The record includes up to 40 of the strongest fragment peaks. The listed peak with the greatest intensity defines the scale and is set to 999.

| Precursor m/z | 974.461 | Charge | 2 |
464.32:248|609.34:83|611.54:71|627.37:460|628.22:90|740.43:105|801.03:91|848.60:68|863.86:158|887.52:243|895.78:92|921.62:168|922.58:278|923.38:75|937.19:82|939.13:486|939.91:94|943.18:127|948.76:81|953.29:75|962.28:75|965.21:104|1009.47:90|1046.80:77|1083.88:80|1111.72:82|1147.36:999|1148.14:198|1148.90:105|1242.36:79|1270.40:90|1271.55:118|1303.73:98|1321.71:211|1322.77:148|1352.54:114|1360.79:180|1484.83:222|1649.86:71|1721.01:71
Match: VQAC[Carbamidomethyl]EGSTDIFIYPGYK
Match probability: 99%
Elemental formula: C88H130N20O28S; Calculated mass: 1946.9084 Da; Backbone bonds with an ion: 8 of 16; Source protein: S-adenosylmethionine:tRNA ribosyltransferase-isomerase (queA, A0ABT5UKH0); Residues: 273-289; Species: Eubacterium limosum; Measured neutral mass: 1946.907 Da; Order not fixed by the main ion series: V1-Q2, C4-E5, S7-I10, P14-K17
Interpreted peaks:
627.37: y(5)
464.32: y(4)
887.52: y(7)
1484.83: b(13)
1321.71: b(12)
1360.79: y(12)
1322.77: b(12) iso1
740.43: y(6)
1303.73: y(11)
609.34: y(5)-H2O
1721.01: y(15)
1649.86: y(14)

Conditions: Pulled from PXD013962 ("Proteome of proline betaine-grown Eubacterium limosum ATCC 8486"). Sample organism: Eubacterium limosum. Experimental condition: strain: ATCC 8486; material: cells; medium: defined medium with 50 mM proline betaine; treatment: growth substrate proline betaine. The proteins were cleaved with trypsin. The peptides were measured on Orbitrap Fusion. The fragment scans are low resolution (about ±0.5 m/z).